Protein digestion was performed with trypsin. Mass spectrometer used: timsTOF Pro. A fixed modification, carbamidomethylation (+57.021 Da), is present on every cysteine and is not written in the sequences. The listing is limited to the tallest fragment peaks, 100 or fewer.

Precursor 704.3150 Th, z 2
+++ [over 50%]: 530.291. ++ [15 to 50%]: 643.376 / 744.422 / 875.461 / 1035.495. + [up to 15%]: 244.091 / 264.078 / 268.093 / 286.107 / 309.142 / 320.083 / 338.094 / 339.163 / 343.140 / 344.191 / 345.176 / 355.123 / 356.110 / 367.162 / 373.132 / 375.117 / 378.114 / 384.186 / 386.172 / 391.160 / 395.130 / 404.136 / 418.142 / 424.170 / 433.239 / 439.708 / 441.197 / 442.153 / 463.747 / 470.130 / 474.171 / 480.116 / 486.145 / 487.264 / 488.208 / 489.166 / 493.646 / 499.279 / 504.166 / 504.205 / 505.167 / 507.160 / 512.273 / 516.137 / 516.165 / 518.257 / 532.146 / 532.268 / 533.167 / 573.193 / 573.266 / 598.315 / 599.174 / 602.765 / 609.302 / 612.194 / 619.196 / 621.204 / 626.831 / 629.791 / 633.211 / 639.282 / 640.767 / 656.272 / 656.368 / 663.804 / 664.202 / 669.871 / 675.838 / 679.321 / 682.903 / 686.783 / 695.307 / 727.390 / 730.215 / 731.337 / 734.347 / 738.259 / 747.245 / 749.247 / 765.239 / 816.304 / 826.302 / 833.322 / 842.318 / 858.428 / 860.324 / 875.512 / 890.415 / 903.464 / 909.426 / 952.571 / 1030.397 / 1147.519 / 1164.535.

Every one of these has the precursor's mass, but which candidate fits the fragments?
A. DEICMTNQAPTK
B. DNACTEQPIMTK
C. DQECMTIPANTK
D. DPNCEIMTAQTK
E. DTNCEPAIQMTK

Choice C, DQECMTIPANTK. Count the b and y ions that match: 0 for A, 0 for B, 12 for C, 1 for D and 0 for E.

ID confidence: 0.99
Ion assignments: b2 = 244.091 | y3-H2O = 344.191 | y3-NH3 = 345.176 | b3-H2O = 355.123 | b3-NH3 = 356.110 | b3 = 373.132 | PANT internal = 384.186 | y4 = 433.239 | a4 = 505.167 | y5-H2O = 512.273 | b4-NH3 = 516.137 | y9++ = 518.257 | y5 = 530.291 | b4 = 533.167 | y6 = 643.376 | b5 = 664.202 | p-H2O++ = 695.307 | y7-NH3 = 727.390 | y7 = 744.422 | b6-H2O = 747.245 | y8-NH3 = 858.428 | b7-H2O = 860.324 | y8 = 875.461 | y9 = 1035.495 | y10-NH3 = 1147.519 | y10 = 1164.535